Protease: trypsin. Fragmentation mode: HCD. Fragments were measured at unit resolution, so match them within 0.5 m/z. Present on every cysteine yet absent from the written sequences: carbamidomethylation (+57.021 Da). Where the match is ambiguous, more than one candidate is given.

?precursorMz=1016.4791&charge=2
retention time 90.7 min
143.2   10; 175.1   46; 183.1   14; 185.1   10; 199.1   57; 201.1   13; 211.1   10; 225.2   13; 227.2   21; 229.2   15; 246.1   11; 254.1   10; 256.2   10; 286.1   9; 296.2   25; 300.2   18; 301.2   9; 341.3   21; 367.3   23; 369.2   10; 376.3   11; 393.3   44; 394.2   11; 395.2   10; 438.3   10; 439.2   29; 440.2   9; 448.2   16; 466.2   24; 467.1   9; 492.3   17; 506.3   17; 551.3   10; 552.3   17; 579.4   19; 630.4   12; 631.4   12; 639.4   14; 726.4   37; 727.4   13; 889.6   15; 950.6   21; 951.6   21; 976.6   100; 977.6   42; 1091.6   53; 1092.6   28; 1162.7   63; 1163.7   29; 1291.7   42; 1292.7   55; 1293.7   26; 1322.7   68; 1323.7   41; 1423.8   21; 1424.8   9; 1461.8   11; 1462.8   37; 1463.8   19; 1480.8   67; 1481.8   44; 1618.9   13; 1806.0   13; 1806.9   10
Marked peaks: y1 at 175.1, y2 at 246.1, y3 at 393.3, y4 at 492.3, y5 at 639.4, y6 at 726.4, y7 at 889.6, y8 at 976.6, y9 at 1091.6, y10 at 1162.7, y11 at 1322.7, y12 at 1423.8, y13 at 1480.8, y16 at 1806.0, b2 at 227.2, b5 at 552.3, y2-NH3 at 229.2, y3-NH3 at 376.3, a2 at 199.1, a3 at 296.2, y3 isotope at 394.2, y6 isotope at 727.4, y8 isotope at 977.6, y9 isotope at 1092.6, y10 isotope at 1163.7, y11 isotope at 1323.7, y12 isotope at 1424.8, y13 isotope at 1481.8, y16 isotope at 1806.9
Best candidate: LLN[-17.0265]LDGTCADSYSFVFAR
Probability: 0.35
Competing matches: none of these, 0.65
Neutral mass: 2030.944 Da